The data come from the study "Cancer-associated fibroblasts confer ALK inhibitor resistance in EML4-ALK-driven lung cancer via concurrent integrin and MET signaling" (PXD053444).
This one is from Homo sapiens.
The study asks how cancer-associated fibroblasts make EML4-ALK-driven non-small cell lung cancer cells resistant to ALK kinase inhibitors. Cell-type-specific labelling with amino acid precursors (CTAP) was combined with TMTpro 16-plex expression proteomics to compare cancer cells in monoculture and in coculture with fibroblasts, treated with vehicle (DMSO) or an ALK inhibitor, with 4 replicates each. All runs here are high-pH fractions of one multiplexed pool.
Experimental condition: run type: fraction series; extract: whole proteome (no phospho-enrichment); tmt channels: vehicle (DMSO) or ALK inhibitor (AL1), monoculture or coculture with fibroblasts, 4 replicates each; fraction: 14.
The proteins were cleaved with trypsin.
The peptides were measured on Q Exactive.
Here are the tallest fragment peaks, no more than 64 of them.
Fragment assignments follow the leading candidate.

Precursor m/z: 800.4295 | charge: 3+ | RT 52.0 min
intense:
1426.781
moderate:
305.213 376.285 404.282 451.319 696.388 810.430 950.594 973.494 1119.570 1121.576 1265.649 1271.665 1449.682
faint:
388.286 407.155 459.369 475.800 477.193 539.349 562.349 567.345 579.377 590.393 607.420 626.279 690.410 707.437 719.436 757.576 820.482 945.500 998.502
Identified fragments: y1 at 451.32; y2 at 607.42; y5 at 950.59; y5(2+) at 475.80; y9 at 1426.78; y13(2+) at 998.50; b1 at 404.28; b2 at 567.35; b3 at 696.39; b4 at 810.43; b5 at 973.49; b9 at 1449.68; y2-17 at 590.39; y3-17 at 719.44; y4-17 at 820.48; a1 at 376.29; a2 at 539.35; a5 at 945.50; internal-YEN at 407.16; internal-PTYD at 477.19; whole tag at 305.21
Ranking:
1. (+304.21)-VYENYPTYDLTERK(+304.21) [near certain]
PTMs: a TMTpro tag on the N-terminus and a TMTpro tag on K14
Molecular formula: C97[13C]14H169N21[15N]4O33
Calculated monoisotopic mass: 2398.2666 Da
Precursor error: +0.0 ppm
Source protein: Protein DEK (DEK, P35659)
Protein positions: 350-363
Taxon: Homo sapiens